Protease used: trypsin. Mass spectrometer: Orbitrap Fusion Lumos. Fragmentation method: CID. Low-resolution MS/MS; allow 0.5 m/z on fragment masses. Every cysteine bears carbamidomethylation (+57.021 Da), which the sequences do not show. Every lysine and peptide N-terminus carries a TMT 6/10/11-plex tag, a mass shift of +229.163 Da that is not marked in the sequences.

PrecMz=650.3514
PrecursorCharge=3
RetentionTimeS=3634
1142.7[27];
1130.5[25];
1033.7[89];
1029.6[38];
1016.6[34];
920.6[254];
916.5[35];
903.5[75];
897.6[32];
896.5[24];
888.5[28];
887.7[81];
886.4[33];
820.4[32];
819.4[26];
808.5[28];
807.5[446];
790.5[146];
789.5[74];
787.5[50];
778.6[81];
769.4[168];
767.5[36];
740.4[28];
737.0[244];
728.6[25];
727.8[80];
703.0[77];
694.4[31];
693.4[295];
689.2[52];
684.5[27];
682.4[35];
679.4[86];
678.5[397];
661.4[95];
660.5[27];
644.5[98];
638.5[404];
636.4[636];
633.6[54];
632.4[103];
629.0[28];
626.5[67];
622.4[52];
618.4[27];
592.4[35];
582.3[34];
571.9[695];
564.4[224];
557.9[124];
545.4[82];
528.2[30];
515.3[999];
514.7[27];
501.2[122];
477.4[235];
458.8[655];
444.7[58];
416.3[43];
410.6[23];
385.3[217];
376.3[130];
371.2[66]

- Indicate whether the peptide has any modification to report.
  Negative.

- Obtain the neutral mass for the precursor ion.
  Taking the proton mass 1.00728 off the m/z and then multiplying by 3 gives 1948.032 Da.

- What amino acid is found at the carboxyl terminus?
  The residue is lysine (K).

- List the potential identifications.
  - ADESHFLIENSTK	99%

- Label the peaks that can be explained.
  - 376.3: y1
- 385.3: b5++
- 416.3: b2
- 458.8: b6++
- 477.4: y2
- 515.3: b7++
- 545.4: b3
- 564.4: y3
- 571.9: b8++
- 632.4: b4
- 636.4: b9++
- 644.5: prec-H2O+++
- 660.5: y4-H2O
- 661.4: y4-NH3
- 678.5: y4
- 679.4: y4 isotope
- 693.4: b10++
- 703.0: y10++
- 737.0: b11++
- 767.5: y11++
- 769.4: b5
- 778.6: b12-H2O++
- 787.5: b12++
- 789.5: y5-H2O
- 790.5: y5-NH3
- 807.5: y5
- 808.5: y5 isotope
- 903.5: y6-NH3
- 916.5: b6
- 920.6: y6
- 1016.6: y7-NH3
- 1029.6: b7
- 1033.7: y7
- 1142.7: b8

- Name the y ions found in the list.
  y1, y2, y3, y4, y5, y6, y7, y10 and y11.

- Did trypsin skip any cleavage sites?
  No missed sites.

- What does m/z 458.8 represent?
  The m/z 458.8 peak is b6++, meaning the first 6 residues (ADESHF), charge 2+.